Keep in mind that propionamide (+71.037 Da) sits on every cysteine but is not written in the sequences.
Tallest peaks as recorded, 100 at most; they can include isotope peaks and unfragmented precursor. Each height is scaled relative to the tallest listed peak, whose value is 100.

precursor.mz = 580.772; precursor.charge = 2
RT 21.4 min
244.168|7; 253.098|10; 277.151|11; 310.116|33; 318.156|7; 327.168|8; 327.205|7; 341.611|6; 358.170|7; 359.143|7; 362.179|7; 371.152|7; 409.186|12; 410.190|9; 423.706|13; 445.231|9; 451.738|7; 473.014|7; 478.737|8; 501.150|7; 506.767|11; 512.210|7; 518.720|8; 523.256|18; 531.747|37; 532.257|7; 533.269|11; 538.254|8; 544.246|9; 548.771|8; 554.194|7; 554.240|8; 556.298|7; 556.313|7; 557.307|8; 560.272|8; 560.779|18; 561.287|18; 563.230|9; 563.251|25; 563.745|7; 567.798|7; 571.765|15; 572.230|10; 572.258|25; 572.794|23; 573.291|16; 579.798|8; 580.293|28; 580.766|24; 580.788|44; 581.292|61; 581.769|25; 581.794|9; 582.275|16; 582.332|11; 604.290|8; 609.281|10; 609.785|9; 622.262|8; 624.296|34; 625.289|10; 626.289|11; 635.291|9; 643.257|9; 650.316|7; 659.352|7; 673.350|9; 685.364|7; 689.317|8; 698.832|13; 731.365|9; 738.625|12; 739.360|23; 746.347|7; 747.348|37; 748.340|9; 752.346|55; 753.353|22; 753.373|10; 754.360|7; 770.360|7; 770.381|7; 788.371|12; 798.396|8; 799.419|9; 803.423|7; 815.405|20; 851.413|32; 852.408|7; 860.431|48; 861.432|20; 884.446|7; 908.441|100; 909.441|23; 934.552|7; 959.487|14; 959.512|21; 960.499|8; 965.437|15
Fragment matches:
624.296  y5
752.346  y6 +Q
851.413  y7 +V
908.441  y8 +G
523.256  y9^2 +H
253.098  b2 +DH
310.116  b3 +G
409.186  b4 +V
362.179  y3-NH3
571.765  parent-H2O^2
572.258  parent-NH3^2
580.766  parent^2
753.353  y6 iso1
754.360  y6 iso2
909.441  y8 iso1
Rank 1: DHGVQACFGR, 99%
Modified residues: only the fixed ones | Molecular formula: C48H73N17O15S | Calculated mass: 1159.5193 Da | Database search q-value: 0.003 | Organism: Homo sapiens | Precursor neutral mass: 1159.529 Da | Specificity: one end was not made by the enzyme | Order not shown by the fragments: A6-R10

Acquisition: Taxonomy: Homo sapiens. Experimental condition: material: cerebral cortex; clinical group: chronic traumatic encephalopathy; extract: sarkosyl-insoluble fraction. Digestion was done with trypsin. Note that the instrument was timsTOF Pro.